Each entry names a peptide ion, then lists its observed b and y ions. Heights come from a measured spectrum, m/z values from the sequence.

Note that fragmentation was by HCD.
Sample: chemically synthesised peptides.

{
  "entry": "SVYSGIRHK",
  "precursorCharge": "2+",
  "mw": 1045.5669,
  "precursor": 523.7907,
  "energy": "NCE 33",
  "mz": [860.474,697.410,430.741,147.113,187.108,610.378,900.469,350.171,763.410,440.273,349.209,553.357,284.172,480.275],
  "intensity": [9999,7001,3701,3300,3200,2700,800,700,700,600,500,500,300,300],
  "ion": ["y7","y6","y7 2+","y1","b2","y5","b8","b3","b7","y3","y6 2+","y4","y2","y8 2+"]
}

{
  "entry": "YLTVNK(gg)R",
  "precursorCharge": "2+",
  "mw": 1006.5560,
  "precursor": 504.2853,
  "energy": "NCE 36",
  "mz": [731.416,531.300,630.368,844.500,277.155,175.119,417.257,378.202],
  "intensity": [9999,2600,2500,1300,1200,900,400,200],
  "ion": ["y5","y3","y4","y6","b2","y1","y2","b3"]
}

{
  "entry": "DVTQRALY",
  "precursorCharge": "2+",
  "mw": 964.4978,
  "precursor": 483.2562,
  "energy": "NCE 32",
  "mz": [751.410,182.081,650.362,671.347,215.103,784.431,600.310,522.303,295.165,300.659,316.150,376.208,336.177],
  "intensity": [9999,3601,2199,1999,1800,1600,1200,1100,500,300,200,200,100],
  "ion": ["y6","y1","y5","b6","b2","b7","b5","y4","y2","b5 2+","b3","y6 2+","b6 2+"]
}